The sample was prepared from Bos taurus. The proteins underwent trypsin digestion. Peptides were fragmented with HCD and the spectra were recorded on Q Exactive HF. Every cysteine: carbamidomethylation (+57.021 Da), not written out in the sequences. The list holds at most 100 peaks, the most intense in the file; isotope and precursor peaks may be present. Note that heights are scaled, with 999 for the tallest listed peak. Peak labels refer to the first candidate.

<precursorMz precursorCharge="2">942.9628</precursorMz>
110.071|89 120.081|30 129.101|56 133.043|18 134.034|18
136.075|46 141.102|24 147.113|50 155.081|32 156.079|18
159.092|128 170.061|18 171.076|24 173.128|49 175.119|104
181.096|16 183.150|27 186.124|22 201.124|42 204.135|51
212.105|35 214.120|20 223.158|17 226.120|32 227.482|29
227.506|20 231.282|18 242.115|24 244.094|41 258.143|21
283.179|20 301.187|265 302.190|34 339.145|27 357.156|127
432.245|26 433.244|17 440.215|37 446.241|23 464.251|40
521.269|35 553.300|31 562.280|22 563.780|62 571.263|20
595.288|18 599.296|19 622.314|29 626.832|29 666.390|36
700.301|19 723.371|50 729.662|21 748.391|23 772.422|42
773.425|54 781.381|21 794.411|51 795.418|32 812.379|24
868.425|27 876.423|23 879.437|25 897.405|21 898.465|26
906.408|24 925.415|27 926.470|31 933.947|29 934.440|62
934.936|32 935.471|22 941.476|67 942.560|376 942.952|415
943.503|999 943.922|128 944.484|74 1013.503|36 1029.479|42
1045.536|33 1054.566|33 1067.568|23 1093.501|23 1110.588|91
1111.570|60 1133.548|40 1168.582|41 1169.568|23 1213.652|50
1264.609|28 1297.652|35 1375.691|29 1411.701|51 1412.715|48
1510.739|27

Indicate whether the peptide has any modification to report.
None to report.

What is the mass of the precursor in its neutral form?
1883.911 Da, i.e. (m/z − 1.00728) × 2.

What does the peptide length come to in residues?
Length: 17 residues.

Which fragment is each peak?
[(147.11, "y1+ +K"), (204.14, "y2+ +G"), (301.19, "y3+ +P"), (464.25, "y4+ +Y"), (521.27, "y5+ +G"), (622.31, "y6+ +T"), (723.37, "y7+ +T"), (794.41, "y8+ +A"), (1054.57, "y10+ +LF"), (1168.58, "y11+ +N"), (1297.65, "y12+ +E"), (1411.70, "y13+ +N"), (1510.74, "y14+ +V"), (129.10, "y1-H2O+"), (186.12, "y2-H2O+"), (283.18, "y3-H2O+"), (446.24, "y4-H2O+"), (357.16, "b3-H2O+"), (571.26, "b5-NH3+"), (700.30, "b6-NH3+"), (933.95, "prec-H2O++"), (934.44, "prec-NH3++"), (433.24, "int LFAT"), (120.08, "imm(F)"), (136.08, "imm(Y)"), (159.09, "imm(W)"), (302.19, "y3+ iso1"), (795.42, "y8+ iso1"), (934.94, "prec-NH3++ iso1"), (1412.72, "y13+ iso1")]

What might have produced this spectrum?
#1 WSTVNENLFATTGYPGK (prob. 0.99)

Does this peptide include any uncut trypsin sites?
Zero missed sites.

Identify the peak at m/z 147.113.
The ion observed at m/z 147.113 is y1+. It represents the last residue (K), charge 1+.

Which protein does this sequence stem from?
Nucleoporin Nup37 (NUP37, E1BD42), residues 269 to 285.